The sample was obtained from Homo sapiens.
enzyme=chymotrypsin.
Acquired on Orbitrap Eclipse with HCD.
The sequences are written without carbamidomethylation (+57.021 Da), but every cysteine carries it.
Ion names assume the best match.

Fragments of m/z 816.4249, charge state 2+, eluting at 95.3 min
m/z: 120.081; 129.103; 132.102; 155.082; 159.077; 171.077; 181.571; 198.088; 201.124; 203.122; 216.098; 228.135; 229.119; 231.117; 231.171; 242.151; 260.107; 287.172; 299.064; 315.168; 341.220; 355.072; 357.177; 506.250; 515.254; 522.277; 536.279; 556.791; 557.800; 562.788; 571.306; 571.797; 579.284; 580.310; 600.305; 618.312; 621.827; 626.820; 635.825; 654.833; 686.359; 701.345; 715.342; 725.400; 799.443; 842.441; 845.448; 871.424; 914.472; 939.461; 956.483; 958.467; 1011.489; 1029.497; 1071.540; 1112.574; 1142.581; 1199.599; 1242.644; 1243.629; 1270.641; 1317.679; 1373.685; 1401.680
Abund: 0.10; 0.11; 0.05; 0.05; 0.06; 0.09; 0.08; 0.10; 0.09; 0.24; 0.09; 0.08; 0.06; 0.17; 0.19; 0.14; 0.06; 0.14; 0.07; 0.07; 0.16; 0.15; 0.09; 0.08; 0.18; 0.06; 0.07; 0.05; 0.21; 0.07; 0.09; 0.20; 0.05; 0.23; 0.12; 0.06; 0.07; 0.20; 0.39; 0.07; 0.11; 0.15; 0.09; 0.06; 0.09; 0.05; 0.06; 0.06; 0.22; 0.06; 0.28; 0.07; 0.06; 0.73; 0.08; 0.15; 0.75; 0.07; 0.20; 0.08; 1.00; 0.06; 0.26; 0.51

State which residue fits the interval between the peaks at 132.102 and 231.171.
Gap: 99.069 | Match: valine (V) | Residue mass: 99.068

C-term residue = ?
Leucine or isoleucine (L/I)

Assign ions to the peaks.
y1 = 132.102, y2 = 231.171, y11 = 1317.679, b2 = 159.077, b3 = 216.098, b4 = 315.168, b7 = 686.359, b8 = 799.443, b9 = 914.472, b10 = 1029.497, b10++ = 515.254, b11 = 1142.581, b11++ = 571.797, b12 = 1270.641, b12++ = 635.825, b13 = 1401.680, b13++ = 701.345, b3-H2O = 198.088, b10-H2O = 1011.489, b10-H2O++ = 506.250, b11-H2O++ = 562.788, b12-H2O++ = 626.820, a4 = 287.172, a12 = 1242.644, a13 = 1373.685, int(ID-CO) = 201.124, int(MV-CO) = 203.122, int(ID) = 229.119, int(MV) = 231.117, int(LQ) = 242.151, int(QM) = 260.107, int(DLQ) = 357.177

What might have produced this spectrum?
ASGVNTRIDDLQMVL (99%)

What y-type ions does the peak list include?
y1, y2 and y11.